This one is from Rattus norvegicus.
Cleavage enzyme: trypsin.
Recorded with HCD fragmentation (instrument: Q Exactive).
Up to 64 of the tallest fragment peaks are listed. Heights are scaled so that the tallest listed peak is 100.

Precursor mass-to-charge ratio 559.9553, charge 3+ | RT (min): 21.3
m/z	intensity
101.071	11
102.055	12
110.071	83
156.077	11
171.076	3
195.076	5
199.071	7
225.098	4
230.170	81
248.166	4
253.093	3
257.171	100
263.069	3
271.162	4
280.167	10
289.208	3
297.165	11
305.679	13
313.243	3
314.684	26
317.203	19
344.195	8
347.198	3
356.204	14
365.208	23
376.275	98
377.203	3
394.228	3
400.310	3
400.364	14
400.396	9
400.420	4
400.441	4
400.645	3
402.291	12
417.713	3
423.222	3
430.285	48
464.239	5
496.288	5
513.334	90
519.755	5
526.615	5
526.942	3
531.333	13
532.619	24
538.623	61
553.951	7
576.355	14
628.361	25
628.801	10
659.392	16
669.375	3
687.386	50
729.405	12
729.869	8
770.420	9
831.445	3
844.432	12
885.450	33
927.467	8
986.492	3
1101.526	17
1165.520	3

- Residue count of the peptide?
  10 residues in total.

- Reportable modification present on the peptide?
  Yes, the peptide bears a TMT 6/10/11-plex tag on the N-terminus, oxidation on M5 and a TMT 6/10/11-plex tag on K10.

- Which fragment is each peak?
  376.275: y1
513.334: y2
257.171: y2(2+)
628.361: y3
314.684: y3(2+)
729.405: y4
365.208: y4(2+)
844.432: y5
317.203: b1
430.285: b2
687.386: b4
1165.520: b8
305.679: y3-18(2+)
356.204: y4-18(2+)
927.467: y6-64
1101.526: y7-18
669.375: b4-18
770.420: b5-64
885.450: b6-64
986.492: b7-64
289.208: a1
402.291: a2
531.333: a3
659.392: a4
538.623: prec-64(3+)
553.951: prec-18(3+)
225.098: internal-DH-28
253.093: internal-DH
263.069: internal-M[+15.9949]D
101.071: immonium Q
102.055: immonium E
110.071: immonium H
230.170: whole tag

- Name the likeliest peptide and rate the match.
  - [+229.1629]-SIEQM[+15.9949]DTDHK[+229.1629], probability 99%